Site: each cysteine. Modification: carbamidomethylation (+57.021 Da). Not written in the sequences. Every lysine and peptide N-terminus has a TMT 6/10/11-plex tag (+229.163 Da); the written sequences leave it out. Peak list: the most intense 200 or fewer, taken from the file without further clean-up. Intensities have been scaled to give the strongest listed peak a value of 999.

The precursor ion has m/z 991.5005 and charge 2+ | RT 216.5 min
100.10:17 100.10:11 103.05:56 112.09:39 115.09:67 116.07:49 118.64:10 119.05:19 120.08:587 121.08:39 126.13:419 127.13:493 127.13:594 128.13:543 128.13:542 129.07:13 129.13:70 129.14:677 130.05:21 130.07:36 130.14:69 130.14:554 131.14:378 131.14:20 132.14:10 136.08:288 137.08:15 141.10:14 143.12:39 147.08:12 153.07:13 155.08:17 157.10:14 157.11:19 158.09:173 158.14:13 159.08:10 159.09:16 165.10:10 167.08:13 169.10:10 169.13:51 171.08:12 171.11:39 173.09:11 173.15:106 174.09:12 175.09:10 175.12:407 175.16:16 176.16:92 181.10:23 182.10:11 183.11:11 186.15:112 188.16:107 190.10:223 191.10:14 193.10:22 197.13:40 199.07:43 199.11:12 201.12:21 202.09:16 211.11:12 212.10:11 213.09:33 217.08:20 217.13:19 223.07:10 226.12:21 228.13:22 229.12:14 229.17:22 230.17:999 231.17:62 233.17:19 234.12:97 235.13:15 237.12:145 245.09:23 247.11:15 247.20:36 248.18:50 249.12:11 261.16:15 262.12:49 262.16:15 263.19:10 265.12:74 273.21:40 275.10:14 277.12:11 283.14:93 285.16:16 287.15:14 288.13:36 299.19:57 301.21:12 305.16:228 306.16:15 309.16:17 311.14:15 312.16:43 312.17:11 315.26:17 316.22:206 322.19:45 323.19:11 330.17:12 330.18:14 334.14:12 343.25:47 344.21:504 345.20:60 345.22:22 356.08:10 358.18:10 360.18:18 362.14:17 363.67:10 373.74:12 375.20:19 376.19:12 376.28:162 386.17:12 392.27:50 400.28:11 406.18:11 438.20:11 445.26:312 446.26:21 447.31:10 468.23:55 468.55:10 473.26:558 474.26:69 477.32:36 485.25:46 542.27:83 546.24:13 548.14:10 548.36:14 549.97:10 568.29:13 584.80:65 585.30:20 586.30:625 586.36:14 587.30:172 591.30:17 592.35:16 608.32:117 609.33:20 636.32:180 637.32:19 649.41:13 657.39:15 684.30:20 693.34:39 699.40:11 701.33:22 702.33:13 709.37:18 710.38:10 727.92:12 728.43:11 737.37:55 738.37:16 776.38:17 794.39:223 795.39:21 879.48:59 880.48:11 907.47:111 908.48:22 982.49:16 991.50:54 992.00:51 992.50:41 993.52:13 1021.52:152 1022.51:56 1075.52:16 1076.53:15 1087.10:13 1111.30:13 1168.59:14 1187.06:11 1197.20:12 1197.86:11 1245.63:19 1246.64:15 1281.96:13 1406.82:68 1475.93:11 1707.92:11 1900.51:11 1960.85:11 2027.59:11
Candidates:
- NEYTGINFIDTYFR - 99%
Modified residues: only the fixed ones
Intensity explained: 81%
Assigned peaks: {"175.12": "y1", "322.19": "y2", "485.25": "y3", "586.30": "y4", "701.33": "y5", "1075.52": "y8", "1245.63": "y10", "344.21": "b1", "473.26": "b2", "636.32": "b3", "737.37": "b4", "794.39": "b5", "907.47": "b6", "1021.52": "b7", "1168.59": "b8", "157.11": "y1-H2O", "158.09": "y1-NH3", "305.16": "y2-NH3", "468.23": "y3-NH3", "568.29": "y4-H2O", "684.30": "y5-NH3", "776.38": "b5-H2O", "316.22": "a1", "445.26": "a2", "608.32": "a3", "709.37": "a4", "879.48": "a6", "993.52": "a7", "982.49": "precursor-H2O++", "991.50": "precursor++", "143.12": "internal GI-CO", "159.08": "internal TG", "171.11": "internal GI", "199.07": "internal DT-H2O", "201.12": "internal ID-CO", "217.08": "internal DT", "228.13": "internal IN", "229.12": "internal ID", "233.17": "internal FI-CO", "234.12": "internal NF-CO", "237.12": "internal YT-CO", "247.11": "internal YT-H2O", "261.16": "internal FI", "262.12": "internal NF", "265.12": "internal YT", "283.14": "internal YF-CO", "285.16": "internal GIN", "311.14": "internal YF", "312.16": "internal IDT-H2O", "330.17": "internal IDT", "375.20": "internal INF", "376.19": "internal FID", "112.09": "immonium R-NH3", "120.08": "immonium F", "136.08": "immonium Y", "230.17": "cleaved tag", "126.13": "reporter ion", "127.13": "reporter ion", "127.13": "reporter ion", "128.13": "reporter ion", "128.13": "reporter ion", "129.13": "reporter ion", "129.14": "reporter ion", "130.14": "reporter ion", "130.14": "reporter ion", "131.14": "reporter ion", "131.14": "reporter ion", "121.08": "immonium F isotope", "132.14": "reporter ion isotope", "137.08": "immonium Y isotope", "231.17": "cleaved tag isotope", "235.13": "internal NF-CO isotope", "306.16": "y2-NH3 isotope", "323.19": "y2 isotope", "345.22": "b1 isotope", "446.26": "a2 isotope", "474.26": "b2 isotope", "587.30": "y4 isotope", "609.33": "a3 isotope", "637.32": "b3 isotope", "702.33": "y5 isotope", "710.38": "a4 isotope", "738.37": "b4 isotope", "795.39": "b5 isotope", "880.48": "a6 isotope", "908.48": "b6 isotope", "992.00": "precursor++ isotope", "992.50": "precursor++ 2nd isotope", "1022.51": "b7 isotope", "1076.53": "y8 isotope", "1246.64": "y10 isotope"}

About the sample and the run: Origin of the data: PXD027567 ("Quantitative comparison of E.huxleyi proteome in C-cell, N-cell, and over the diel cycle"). The analysed material came from Emiliania huxleyi. The protein sample was treated with trypsin for digestion. MS/MS on Q Exactive HF, fragmentation by HCD.